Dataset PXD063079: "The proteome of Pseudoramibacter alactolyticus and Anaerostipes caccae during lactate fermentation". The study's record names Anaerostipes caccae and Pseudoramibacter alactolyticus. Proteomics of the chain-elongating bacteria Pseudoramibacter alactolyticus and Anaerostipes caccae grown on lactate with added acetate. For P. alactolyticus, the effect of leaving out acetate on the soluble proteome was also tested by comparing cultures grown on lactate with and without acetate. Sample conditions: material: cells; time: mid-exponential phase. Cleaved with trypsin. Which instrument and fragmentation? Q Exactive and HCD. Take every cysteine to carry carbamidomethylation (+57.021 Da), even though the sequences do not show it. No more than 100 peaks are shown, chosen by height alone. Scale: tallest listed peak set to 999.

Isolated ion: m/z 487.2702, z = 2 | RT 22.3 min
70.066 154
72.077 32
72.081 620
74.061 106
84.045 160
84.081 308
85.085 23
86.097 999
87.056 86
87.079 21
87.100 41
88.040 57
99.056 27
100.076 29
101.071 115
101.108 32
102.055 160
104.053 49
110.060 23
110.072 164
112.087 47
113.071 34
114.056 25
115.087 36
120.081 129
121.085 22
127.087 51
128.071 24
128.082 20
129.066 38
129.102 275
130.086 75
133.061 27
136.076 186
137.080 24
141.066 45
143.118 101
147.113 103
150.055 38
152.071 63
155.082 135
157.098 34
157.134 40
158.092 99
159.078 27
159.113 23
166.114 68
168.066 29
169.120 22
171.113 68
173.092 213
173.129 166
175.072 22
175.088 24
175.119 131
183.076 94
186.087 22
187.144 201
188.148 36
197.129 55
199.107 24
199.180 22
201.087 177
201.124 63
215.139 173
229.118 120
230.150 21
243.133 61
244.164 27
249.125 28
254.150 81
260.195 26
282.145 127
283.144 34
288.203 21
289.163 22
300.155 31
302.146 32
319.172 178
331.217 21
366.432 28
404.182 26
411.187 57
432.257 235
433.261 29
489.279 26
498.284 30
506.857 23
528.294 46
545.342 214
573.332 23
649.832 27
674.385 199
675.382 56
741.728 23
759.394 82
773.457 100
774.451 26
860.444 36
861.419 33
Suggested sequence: EAVEIIGSR
P(correct): 99%
Next best: none in contention
Bonds covered: 6 of 8
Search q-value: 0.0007
Protein match: Probable nicotinate-nucleotide pyrophosphorylase [carboxylating] (nadC, B0MAU4)
Residues: 223-231
Species: Anaerostipes caccae
Precursor neutral mass: 972.526 Da
Residues the ladder does not order: E1-A2, G7-S8
Fragment ions:
m/z 72.081: Imm-V
m/z 84.045: Imm-E-H2O
m/z 86.097: Imm-L/I
m/z 87.100: Imm-L/I isotope
m/z 102.055: a1
m/z 112.087: Imm-R-NH3
m/z 143.118: internal-AV-CO
m/z 158.092: y1-NH3
m/z 171.113: internal-AV
m/z 173.092: a2
m/z 175.119: y1
m/z 183.076: b2-H2O
m/z 201.087: b2
m/z 201.124: internal-VE-CO
m/z 215.139: internal-EI-CO
m/z 229.118: internal-VE
m/z 243.133: internal-EI
m/z 282.145: b3-H2O
m/z 300.155: b3
m/z 302.146: y3-NH3
m/z 319.172: y3
m/z 411.187: b4-H2O
m/z 432.257: y4
m/z 433.261: y4 isotope
m/z 545.342: y5
m/z 674.385: y6
m/z 773.457: y7